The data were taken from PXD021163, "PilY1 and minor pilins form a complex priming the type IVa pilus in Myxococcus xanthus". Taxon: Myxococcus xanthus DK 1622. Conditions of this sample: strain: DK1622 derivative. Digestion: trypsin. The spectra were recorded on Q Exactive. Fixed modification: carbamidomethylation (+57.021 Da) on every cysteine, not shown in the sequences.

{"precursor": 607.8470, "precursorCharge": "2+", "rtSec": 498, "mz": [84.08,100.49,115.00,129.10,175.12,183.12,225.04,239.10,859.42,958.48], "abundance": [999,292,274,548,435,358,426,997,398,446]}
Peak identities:
84.08  immonium K-NH3
958.48  y(9)
175.12  y(1)
859.42  y(8)
Proposed sequence: KKVENADALAR, 0.90
Modified residues: none | Theoretical neutral mass: 1213.6779 Da | Mass error: +1.3 ppm | Share of listed intensity explained: 44% | Backbone bonds with an ion: 3 of 10 | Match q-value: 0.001 | Protein: Peptidase, S1C (Protease Do) subfamily (MXAN_2995, Q1D819) | Precursor neutral mass: 1213.679 Da | Stretches of unproven order: E4-A10